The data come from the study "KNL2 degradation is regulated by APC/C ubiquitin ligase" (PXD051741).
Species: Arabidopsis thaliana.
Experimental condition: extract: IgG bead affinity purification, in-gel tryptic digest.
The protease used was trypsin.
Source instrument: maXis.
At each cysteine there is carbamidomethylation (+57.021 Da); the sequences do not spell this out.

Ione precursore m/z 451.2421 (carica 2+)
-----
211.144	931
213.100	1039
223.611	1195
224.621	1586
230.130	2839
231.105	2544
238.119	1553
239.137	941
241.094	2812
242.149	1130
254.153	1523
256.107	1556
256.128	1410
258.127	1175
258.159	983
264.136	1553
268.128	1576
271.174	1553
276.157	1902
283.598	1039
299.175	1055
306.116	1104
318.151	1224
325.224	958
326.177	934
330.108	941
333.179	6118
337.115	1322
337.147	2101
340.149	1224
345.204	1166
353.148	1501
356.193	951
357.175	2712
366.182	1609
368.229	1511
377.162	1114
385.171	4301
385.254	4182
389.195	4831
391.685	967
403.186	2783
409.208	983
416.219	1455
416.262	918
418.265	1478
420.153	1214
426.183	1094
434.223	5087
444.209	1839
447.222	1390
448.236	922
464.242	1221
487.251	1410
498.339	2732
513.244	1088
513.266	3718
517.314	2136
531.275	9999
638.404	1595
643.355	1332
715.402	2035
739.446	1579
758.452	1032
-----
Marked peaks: 230.130 [a2], 258.127 [b2], 276.157 [y2], 333.179 [y3], 385.171 [internal PTGE], 416.219 [y4-H2O], 434.223 [y4], 513.266 [y5-H2O], 531.275 [y5], 715.402 [y7]
Peptide: WALPTGEK
Estimated confidence: 99%
Competing matches: -
Mass error: -1.0 ppm
Intensity explained: 32%
Bond coverage: 6 of 7
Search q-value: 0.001
Stretches of unproven order: E7-K8